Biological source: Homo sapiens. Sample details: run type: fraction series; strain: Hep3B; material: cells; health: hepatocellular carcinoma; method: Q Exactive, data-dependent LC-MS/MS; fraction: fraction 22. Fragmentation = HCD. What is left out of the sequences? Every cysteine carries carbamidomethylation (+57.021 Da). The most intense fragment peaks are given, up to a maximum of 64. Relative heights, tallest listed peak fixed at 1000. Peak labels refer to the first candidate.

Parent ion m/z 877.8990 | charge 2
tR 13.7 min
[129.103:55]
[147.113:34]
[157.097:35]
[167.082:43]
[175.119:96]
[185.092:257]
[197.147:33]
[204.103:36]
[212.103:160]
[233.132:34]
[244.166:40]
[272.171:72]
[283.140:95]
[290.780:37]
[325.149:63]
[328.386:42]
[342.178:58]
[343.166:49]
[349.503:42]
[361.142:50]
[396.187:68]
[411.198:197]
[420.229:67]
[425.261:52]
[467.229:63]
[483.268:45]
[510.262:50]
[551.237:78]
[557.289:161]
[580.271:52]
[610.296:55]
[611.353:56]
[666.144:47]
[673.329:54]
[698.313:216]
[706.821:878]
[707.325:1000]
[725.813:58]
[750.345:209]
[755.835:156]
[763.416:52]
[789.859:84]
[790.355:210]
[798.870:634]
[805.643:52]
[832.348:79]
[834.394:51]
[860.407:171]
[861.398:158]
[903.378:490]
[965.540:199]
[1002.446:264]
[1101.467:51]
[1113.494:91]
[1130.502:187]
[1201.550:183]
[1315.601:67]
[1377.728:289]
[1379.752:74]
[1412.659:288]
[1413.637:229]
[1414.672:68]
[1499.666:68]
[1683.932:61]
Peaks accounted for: y1 (147.113), y3 (420.229), y4 (557.289), y6 (832.348), y7 (903.378), y8 (1002.446), y9 (1130.502), y10 (1201.550), y11 (1315.601), y12 (1412.659), y12^2 (706.821), y13 (1499.666), y13^2 (750.345), y14^2 (798.870), y15^2 (834.394), b4 (343.166), y1-H2O (129.103), y9-NH3 (1113.494), y12-NH3^2 (698.313), y14-H2O^2 (789.859), y14-NH3^2 (790.355), b4-H2O (325.149), PS-CO internal (157.097), PS-H2O internal (167.082), PS internal (185.092), PN internal (212.103), PNA internal (283.140), PSPN internal (396.187), PNAQ internal (411.198), PSPNA internal (467.229), y12^2+i (707.325)
Sequences that fit:
1. SAPSPNAQVACDHCLK, 99%
Calculated monoisotopic mass: 1753.7876 Da; Precursor error: -2.4 ppm; Explained intensity: 71%; Protein match: E3 ubiquitin/ISG15 ligase TRIM25 (TRIM25, Q14258); Location: 97-112; Precursor neutral mass: 1753.783 Da; Order taken from the database: C11-D12, C14-L15